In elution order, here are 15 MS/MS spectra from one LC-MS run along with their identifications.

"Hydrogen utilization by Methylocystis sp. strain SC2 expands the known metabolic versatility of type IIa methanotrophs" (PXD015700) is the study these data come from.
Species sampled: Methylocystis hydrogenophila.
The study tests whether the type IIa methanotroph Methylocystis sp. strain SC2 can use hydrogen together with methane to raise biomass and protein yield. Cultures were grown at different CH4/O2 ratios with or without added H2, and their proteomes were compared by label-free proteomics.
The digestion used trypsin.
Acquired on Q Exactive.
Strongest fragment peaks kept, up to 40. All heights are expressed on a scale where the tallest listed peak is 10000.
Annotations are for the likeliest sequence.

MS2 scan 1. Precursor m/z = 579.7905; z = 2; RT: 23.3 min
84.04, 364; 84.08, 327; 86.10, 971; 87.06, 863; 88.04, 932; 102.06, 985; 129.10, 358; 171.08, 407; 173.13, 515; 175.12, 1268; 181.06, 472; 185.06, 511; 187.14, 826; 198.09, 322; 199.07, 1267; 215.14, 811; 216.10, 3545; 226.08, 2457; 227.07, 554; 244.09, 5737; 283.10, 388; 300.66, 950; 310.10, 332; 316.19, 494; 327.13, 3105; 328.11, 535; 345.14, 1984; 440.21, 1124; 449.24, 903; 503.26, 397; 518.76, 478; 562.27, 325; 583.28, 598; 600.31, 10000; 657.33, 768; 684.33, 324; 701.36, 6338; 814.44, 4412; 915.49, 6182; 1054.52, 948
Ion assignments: 175.12 -> y1 | 503.26 -> y4 | 600.31 -> y5 | 300.66 -> y5++ | 701.36 -> y6 | 814.44 -> y7 | 915.49 -> y8 | 244.09 -> b2 | 345.14 -> b3 | 583.28 -> y5-NH3 | 684.33 -> y6-NH3 | 449.24 -> y8-H2O++ | 226.08 -> b2-H2O | 227.07 -> b2-NH3 | 327.13 -> b3-H2O | 328.11 -> b3-NH3 | 440.21 -> b4-H2O | 87.06 -> a1 | 216.10 -> a2 | 187.14 -> int. TL-CO | 215.14 -> int. TL | 316.19 -> int. TLT | 84.04 -> immonium E-H2O | 86.10 -> immonium L/I | 102.06 -> immonium E
Top hit: NETLTPAQER (confident)
Bond coverage: 6 of 9
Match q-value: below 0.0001
Order taken from the database: N1-E2, A7-E9

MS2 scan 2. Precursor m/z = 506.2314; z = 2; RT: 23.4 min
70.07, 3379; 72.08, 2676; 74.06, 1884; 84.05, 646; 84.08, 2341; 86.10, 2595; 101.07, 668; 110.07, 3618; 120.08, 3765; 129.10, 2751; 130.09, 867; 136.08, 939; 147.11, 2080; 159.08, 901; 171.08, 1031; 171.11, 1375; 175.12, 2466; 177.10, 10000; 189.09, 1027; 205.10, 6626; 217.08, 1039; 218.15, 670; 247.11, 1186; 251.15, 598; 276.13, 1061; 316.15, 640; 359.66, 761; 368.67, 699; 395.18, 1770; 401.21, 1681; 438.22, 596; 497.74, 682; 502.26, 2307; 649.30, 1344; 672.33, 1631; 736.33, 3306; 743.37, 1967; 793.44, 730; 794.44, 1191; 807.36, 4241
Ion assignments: 175.12 -> y1 | 401.21 -> y3 | 502.26 -> y4 | 649.30 -> y5 | 736.33 -> y6 | 368.67 -> y6++ | 807.36 -> y7 | 205.10 -> b2 | 276.13 -> b3 | 316.15 -> y5-H2O++ | 672.33 -> y6-CH4SO | 359.66 -> y6-H2O++ | 743.37 -> y7-CH4SO | 395.18 -> y7-H2O++ | 177.10 -> a2 | 159.08 -> int. AS | 70.07 -> immonium P | 74.06 -> immonium T | 84.05 -> immonium E-H2O | 120.08 -> immonium F
Top hit: GFASM[Oxidation]TPER (confident)
Bond coverage: 6 of 8
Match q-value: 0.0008
Order taken from the database: G1-F2, P7-E8

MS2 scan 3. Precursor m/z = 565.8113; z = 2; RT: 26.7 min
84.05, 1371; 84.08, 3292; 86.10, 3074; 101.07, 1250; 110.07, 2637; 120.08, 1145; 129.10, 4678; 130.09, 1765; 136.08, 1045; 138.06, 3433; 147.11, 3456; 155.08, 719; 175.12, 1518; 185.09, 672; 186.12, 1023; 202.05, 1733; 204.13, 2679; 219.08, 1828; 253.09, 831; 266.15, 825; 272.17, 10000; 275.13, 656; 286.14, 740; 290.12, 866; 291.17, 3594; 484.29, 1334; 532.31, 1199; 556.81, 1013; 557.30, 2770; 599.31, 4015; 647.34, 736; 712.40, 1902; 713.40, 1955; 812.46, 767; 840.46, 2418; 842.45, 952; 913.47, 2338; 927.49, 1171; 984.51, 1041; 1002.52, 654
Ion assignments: 147.11 -> y1 | 204.13 -> y2 | 291.17 -> y3 | 532.31 -> y5 | 647.34 -> y6 | 484.29 -> b4 | 599.31 -> b5 | 712.40 -> b6 | 840.46 -> b7 | 927.49 -> b8 | 984.51 -> b9 | 129.10 -> y1-H2O | 130.09 -> y1-NH3 | 186.12 -> y2-H2O | 812.46 -> a7 | 556.81 -> p-H2O++ | 557.30 -> p-NH3++ | 84.05 -> immonium Q-NH3 | 84.08 -> immonium K-NH3 | 86.10 -> immonium L/I | 101.07 -> immonium Q
Top hit: RVLDDIQSGK (confident)
Bond coverage: 6 of 9
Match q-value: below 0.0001
Order taken from the database: R1-D4

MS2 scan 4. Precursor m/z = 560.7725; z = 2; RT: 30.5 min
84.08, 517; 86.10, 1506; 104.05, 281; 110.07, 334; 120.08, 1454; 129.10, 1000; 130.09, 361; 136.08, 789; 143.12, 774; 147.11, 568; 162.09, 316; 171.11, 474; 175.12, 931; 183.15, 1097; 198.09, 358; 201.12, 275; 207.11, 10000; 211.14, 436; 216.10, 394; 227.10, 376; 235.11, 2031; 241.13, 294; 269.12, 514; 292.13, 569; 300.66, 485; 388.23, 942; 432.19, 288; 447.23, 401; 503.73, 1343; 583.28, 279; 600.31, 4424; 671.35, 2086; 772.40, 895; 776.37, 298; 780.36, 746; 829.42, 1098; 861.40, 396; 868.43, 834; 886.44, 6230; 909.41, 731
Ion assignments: 175.12 -> y1 | 388.23 -> y3 | 600.31 -> y5 | 300.66 -> y5++ | 671.35 -> y6 | 772.40 -> y7 | 829.42 -> y8 | 886.44 -> y9 | 235.11 -> b2 | 292.13 -> b3 | 583.28 -> y5-NH3 | 868.43 -> y9-H2O | 432.19 -> b5-H2O | 207.11 -> a2 | 198.09 -> int. GGT-H2O | 216.10 -> int. GGT | 120.08 -> immonium F
Top hit: SFGGTAPDNVR (confident)
Bond coverage: 7 of 10
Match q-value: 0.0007
Order taken from the database: S1-F2, P7-D8, N9-V10

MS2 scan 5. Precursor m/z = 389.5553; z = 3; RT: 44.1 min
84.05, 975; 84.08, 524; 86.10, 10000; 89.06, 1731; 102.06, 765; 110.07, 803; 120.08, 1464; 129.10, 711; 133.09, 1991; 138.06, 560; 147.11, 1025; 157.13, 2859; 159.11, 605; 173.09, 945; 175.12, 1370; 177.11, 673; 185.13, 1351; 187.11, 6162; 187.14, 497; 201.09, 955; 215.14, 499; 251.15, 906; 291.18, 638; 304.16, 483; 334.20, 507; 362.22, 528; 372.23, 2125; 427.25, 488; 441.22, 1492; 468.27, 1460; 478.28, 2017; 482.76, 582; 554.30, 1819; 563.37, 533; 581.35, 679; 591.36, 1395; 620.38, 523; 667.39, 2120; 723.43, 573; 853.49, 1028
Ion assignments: 175.12 -> y1 | 304.16 -> y2 | 441.22 -> y3 | 554.30 -> y4 | 667.39 -> y5 | 334.20 -> y5++ | 853.49 -> y7 | 427.25 -> y7++ | 185.13 -> b2 | 482.76 -> y8-H2O++ | 157.13 -> a2 | 159.11 -> int. SV-CO | 173.09 -> int. AE-CO | 187.11 -> int. SV | 201.09 -> int. AE | 251.15 -> int. LH | 84.05 -> immonium E-H2O | 86.10 -> immonium L/I | 102.06 -> immonium E | 110.07 -> immonium H
Top hit: LAESVLLHER (confident)
Bond coverage: 7 of 9
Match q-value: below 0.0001
Order taken from the database: L1-A2, S4-V5

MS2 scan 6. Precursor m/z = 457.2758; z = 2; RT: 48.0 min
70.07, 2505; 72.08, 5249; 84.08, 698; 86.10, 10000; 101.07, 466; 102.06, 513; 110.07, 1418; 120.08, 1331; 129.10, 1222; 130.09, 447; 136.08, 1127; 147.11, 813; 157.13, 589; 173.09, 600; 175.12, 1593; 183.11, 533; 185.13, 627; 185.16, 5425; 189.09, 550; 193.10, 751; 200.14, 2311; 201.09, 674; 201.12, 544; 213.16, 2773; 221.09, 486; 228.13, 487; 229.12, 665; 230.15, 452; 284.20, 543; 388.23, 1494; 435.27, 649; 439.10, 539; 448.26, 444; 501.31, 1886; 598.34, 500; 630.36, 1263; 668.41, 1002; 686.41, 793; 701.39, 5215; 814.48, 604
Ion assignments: 175.12 -> y1 | 388.23 -> y4 | 501.31 -> y5 | 630.36 -> y6 | 701.39 -> y7 | 814.48 -> y8 | 213.16 -> b2 | 284.20 -> b3 | 185.16 -> a2 | 157.13 -> int. LA-CO | 173.09 -> int. AE-CO | 185.13 -> int. LA | 201.09 -> int. AE | 72.08 -> immonium V | 86.10 -> immonium L/I | 102.06 -> immonium E
Top hit: VLAEIGVGR (confident)
Bond coverage: 6 of 8
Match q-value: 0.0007
Order taken from the database: G6-G8

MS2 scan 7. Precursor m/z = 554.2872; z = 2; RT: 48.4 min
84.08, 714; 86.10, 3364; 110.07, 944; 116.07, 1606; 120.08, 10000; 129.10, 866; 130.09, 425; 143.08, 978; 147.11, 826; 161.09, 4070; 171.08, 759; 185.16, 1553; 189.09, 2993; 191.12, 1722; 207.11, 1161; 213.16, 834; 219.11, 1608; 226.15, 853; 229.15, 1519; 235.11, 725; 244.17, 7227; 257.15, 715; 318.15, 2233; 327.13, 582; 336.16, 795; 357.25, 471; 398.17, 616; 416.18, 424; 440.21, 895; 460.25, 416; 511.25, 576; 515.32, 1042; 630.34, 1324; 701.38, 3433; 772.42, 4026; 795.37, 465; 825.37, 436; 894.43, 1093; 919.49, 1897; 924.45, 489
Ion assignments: 147.11 -> y1 | 244.17 -> y2 | 357.25 -> y3 | 515.32 -> y5 | 630.34 -> y6 | 701.38 -> y7 | 772.42 -> y8 | 919.49 -> y9 | 460.25 -> y9++ | 189.09 -> b2 | 336.16 -> b3 | 129.10 -> y1-H2O | 130.09 -> y1-NH3 | 226.15 -> y2-H2O | 171.08 -> b2-H2O | 318.15 -> b3-H2O | 161.09 -> a2 | 143.08 -> int. AA | 191.12 -> int. FA-CO | 207.11 -> int. SF-CO | 219.11 -> int. FA | 235.11 -> int. SF | 84.08 -> immonium K-NH3 | 86.10 -> immonium L/I | 120.08 -> immonium F
Top hit: TSFAADASIPK (confident)
Bond coverage: 8 of 10
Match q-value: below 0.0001
Order taken from the database: T1-S2, A7-S8

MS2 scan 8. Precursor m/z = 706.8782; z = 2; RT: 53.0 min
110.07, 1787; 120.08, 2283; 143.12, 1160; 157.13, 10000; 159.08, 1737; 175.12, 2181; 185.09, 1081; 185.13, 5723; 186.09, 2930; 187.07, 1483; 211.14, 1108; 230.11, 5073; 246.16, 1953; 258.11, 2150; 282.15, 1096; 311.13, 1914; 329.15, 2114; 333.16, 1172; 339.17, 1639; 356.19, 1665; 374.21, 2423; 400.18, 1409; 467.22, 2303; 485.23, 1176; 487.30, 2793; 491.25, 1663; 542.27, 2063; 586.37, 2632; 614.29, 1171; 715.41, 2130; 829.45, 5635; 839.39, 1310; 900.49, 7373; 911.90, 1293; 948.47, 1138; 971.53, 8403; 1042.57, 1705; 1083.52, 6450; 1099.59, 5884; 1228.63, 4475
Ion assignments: 175.12 -> y1 | 246.16 -> y2 | 374.21 -> y3 | 487.30 -> y4 | 586.37 -> y5 | 715.41 -> y6 | 829.45 -> y7 | 900.49 -> y8 | 971.53 -> y9 | 1042.57 -> y10 | 1099.59 -> y11 | 1228.63 -> y12 | 185.13 -> b2 | 157.13 -> a2 | 159.08 -> int. EG-CO | 186.09 -> int. AN | 187.07 -> int. EG | 258.11 -> int. EGA | 329.15 -> int. EGAA
Top hit: AIEGAAANEVLQAR (confident)
Bond coverage: 12 of 13
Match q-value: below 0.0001
Order taken from the database: A1-I2

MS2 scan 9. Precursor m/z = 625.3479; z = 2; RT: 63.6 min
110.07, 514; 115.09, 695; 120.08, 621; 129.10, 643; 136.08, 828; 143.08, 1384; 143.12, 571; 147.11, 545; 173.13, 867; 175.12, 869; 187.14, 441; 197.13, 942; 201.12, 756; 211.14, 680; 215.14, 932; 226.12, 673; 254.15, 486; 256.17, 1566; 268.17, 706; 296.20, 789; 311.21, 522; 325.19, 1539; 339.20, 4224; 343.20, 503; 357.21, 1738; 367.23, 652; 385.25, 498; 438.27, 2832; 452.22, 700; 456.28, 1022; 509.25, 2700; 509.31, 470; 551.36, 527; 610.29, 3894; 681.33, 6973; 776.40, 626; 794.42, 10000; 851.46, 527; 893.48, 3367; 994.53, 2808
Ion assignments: 175.12 -> y1 | 452.22 -> y4 | 509.25 -> y5 | 610.29 -> y6 | 681.33 -> y7 | 794.42 -> y8 | 893.48 -> y9 | 994.53 -> y10 | 143.08 -> b2 | 256.17 -> b3 | 357.21 -> b4 | 456.28 -> b5 | 776.40 -> y8-H2O | 339.20 -> b4-H2O | 438.27 -> b5-H2O | 551.36 -> b6-H2O | 115.09 -> a2 | 173.13 -> int. TV-CO | 187.14 -> int. LT-CO | 197.13 -> int. LT-H2O | 201.12 -> int. TV | 215.14 -> int. LT | 343.20 -> int. LATG | 385.25 -> int. ALTV | 136.08 -> immonium Y
Top hit: AALTVLATGGYGR (confident)
Bond coverage: 9 of 12
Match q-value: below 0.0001
Order taken from the database: G10-G12

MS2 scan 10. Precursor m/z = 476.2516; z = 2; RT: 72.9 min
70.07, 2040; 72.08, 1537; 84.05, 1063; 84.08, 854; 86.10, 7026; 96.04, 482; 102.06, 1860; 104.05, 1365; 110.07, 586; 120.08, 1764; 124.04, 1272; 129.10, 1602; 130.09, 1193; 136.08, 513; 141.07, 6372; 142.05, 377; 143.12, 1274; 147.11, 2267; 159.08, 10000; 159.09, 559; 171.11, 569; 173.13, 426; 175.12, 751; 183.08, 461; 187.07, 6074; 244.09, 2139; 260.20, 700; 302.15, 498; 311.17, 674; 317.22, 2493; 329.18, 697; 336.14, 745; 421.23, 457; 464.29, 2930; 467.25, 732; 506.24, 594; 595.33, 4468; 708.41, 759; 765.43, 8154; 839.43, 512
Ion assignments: 147.11 -> y1 | 260.20 -> y2 | 317.22 -> y3 | 464.29 -> y4 | 595.33 -> y5 | 708.41 -> y6 | 765.43 -> y7 | 187.07 -> b2 | 244.09 -> b3 | 129.10 -> y1-H2O | 130.09 -> y1-NH3 | 159.08 -> a2 | 467.25 -> p-H2O++ | 143.12 -> int. GL-CO | 171.11 -> int. GL | 302.15 -> int. GLM | 336.14 -> int. MFG | 84.05 -> immonium E-H2O | 84.08 -> immonium K-NH3 | 86.10 -> immonium L/I | 102.06 -> immonium E | 104.05 -> immonium M | 120.08 -> immonium F
Top hit: GEGLMFGLK (confident)
Bond coverage: 7 of 8
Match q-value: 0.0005
Order taken from the database: G1-E2

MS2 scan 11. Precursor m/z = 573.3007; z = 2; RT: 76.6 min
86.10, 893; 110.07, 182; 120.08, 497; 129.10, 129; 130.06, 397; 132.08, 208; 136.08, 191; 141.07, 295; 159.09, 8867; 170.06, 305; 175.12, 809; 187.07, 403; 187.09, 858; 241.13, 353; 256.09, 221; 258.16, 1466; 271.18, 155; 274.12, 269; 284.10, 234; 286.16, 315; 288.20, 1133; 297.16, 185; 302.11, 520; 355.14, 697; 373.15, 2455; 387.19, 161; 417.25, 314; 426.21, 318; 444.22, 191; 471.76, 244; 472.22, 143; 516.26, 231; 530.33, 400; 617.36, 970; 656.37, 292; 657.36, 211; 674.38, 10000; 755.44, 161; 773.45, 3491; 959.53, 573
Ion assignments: 175.12 -> y1 | 288.20 -> y2 | 417.25 -> y3 | 530.33 -> y4 | 617.36 -> y5 | 674.38 -> y6 | 773.45 -> y7 | 959.53 -> y8 | 187.07 -> b2 | 373.15 -> b3 | 472.22 -> b4 | 271.18 -> y2-NH3 | 656.37 -> y6-H2O | 755.44 -> y7-H2O | 471.76 -> y8-NH3++ | 355.14 -> b3-H2O | 444.22 -> a4 | 258.16 -> int. WV-CO | 274.12 -> int. DW-CO | 286.16 -> int. WV | 302.11 -> int. DW | 387.19 -> int. GSLE | 86.10 -> immonium L/I | 159.09 -> immonium W
Top hit: ADWVGSLELR (confident)
Bond coverage: 8 of 9
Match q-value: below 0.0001
Order taken from the database: A1-D2

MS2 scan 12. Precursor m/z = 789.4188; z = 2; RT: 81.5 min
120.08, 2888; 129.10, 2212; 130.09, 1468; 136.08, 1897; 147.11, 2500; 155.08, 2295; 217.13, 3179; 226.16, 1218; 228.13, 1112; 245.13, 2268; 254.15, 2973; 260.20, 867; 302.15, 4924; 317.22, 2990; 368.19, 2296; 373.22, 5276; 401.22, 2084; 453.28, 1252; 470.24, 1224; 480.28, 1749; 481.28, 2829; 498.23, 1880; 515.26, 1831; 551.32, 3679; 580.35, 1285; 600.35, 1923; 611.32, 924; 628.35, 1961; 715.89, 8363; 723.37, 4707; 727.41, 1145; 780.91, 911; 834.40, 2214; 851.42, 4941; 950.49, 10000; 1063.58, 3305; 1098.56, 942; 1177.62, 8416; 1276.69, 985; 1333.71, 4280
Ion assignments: 147.11 -> y1 | 260.20 -> y2 | 317.22 -> y3 | 480.28 -> y4 | 551.32 -> y5 | 723.37 -> y7 | 851.42 -> y8 | 950.49 -> y9 | 1063.58 -> y10 | 1177.62 -> y11 | 1276.69 -> y12 | 1333.71 -> y13 | 715.89 -> y14++ | 245.13 -> b2 | 302.15 -> b3 | 401.22 -> b4 | 515.26 -> b5 | 628.35 -> b6 | 727.41 -> b7 | 1098.56 -> b11 | 129.10 -> y1-H2O | 130.09 -> y1-NH3 | 834.40 -> y8-NH3 | 498.23 -> b5-NH3 | 611.32 -> b6-NH3 | 217.13 -> a2 | 373.22 -> a4 | 600.35 -> a6 | 780.91 -> p-NH3++ | 155.08 -> int. PG | 228.13 -> int. NI | 254.15 -> int. PGV | 368.19 -> int. PGVN | 481.28 -> int. PGVNI | 580.35 -> int. PGVNIV | 120.08 -> immonium F | 136.08 -> immonium Y
Top hit: FPGVNIVQGDAYGLK (confident)
Bond coverage: 13 of 14
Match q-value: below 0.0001
Order taken from the database: G9-D10

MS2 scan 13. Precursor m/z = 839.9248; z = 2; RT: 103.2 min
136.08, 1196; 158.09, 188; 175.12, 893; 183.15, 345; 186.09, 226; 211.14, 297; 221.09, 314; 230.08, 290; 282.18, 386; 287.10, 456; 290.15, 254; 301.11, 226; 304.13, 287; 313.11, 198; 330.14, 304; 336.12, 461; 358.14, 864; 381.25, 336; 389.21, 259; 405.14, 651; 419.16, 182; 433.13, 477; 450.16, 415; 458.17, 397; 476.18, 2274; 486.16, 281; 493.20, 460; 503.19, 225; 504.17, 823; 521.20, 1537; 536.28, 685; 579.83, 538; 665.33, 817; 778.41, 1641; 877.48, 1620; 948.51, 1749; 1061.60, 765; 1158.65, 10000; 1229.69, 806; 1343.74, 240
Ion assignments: 175.12 -> y1 | 290.15 -> y2 | 389.21 -> y3 | 536.28 -> y4 | 665.33 -> y5 | 778.41 -> y6 | 877.48 -> y7 | 948.51 -> y8 | 1061.60 -> y9 | 1158.65 -> y10 | 579.83 -> y10++ | 1229.69 -> y11 | 1343.74 -> y12 | 221.09 -> b2 | 336.12 -> b3 | 450.16 -> b4 | 521.20 -> b5 | 158.09 -> y1-NH3 | 433.13 -> b4-NH3 | 503.19 -> b5-H2O | 504.17 -> b5-NH3 | 493.20 -> a5 | 183.15 -> int. PL-CO | 186.09 -> int. NA | 211.14 -> int. PL | 230.08 -> int. DN | 282.18 -> int. APL | 287.10 -> int. GDN | 301.11 -> int. DNA | 358.14 -> int. GDNA | 381.25 -> int. PLAV | 136.08 -> immonium Y
Top hit: YGDNAPLAVIEFVDR (confident)
Bond coverage: 13 of 14
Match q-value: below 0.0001
Order taken from the database: Y1-G2

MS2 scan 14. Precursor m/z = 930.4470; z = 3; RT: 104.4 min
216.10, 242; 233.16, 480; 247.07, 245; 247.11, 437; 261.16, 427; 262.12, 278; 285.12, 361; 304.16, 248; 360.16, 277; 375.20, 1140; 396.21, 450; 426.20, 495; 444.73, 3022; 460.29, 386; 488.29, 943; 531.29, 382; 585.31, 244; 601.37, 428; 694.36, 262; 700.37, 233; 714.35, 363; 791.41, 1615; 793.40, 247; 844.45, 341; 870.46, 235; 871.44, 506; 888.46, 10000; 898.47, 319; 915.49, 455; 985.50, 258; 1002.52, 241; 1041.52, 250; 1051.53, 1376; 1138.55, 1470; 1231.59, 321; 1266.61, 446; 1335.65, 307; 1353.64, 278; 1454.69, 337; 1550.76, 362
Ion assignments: 304.16 -> y2 | 531.29 -> y4 | 694.36 -> y5 | 791.41 -> y6 | 396.21 -> y6++ | 888.46 -> y7 | 444.73 -> y7++ | 1051.53 -> y8 | 1138.55 -> y9 | 1266.61 -> y10 | 1353.64 -> y11 | 1454.69 -> y12 | 261.16 -> b2 | 375.20 -> b3 | 488.29 -> b4 | 601.37 -> b5 | 844.45 -> b7 | 915.49 -> b8 | 1002.52 -> b9 | 1335.65 -> b12 | 871.44 -> y7-NH3 | 898.47 -> b8-NH3 | 985.50 -> b9-NH3 | 233.16 -> a2 | 460.29 -> a4 | 216.10 -> int. SQ | 262.12 -> int. FN
Top hit: LFNLLDQASGFETSQSYPPYNIER (confident)
Bond coverage: 17 of 23
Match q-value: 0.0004
Order taken from the database: L1-F2, D6-Q7, G10-E12, N21-I22, E23-R24

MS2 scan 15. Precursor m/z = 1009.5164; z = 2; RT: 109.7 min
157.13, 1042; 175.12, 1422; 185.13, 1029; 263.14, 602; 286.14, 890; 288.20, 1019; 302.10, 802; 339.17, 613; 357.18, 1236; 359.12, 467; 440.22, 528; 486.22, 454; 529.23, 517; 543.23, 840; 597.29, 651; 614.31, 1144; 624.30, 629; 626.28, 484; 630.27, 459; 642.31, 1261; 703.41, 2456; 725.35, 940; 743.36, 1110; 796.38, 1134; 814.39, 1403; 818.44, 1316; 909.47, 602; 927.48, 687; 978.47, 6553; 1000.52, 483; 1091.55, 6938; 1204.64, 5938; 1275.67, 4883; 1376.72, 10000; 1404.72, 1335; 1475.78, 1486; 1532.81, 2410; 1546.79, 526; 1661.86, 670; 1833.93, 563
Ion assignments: 175.12 -> y1 | 288.20 -> y2 | 703.41 -> y6 | 818.44 -> y7 | 978.47 -> y8 | 1091.55 -> y9 | 1204.64 -> y10 | 1275.67 -> y11 | 1376.72 -> y12 | 1475.78 -> y13 | 1532.81 -> y14 | 1661.86 -> y15 | 185.13 -> b2 | 357.18 -> b4 | 486.22 -> b5 | 642.31 -> b7 | 743.36 -> b8 | 814.39 -> b9 | 927.48 -> b10 | 339.17 -> b4-H2O | 624.30 -> b7-H2O | 725.35 -> b8-H2O | 796.38 -> b9-H2O | 909.47 -> b10-H2O | 157.13 -> a2 | 614.31 -> a7 | 1000.52 -> p-H2O++ | 286.14 -> int. LGD | 302.10 -> int. GDE | 359.12 -> int. GDEG
Top hit: ALGDEGVTALIC[Carbamidomethyl]DSTNILR (confident)
Bond coverage: 13 of 18
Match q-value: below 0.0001
Order taken from the database: A1-L2, G3-D4, S14-I17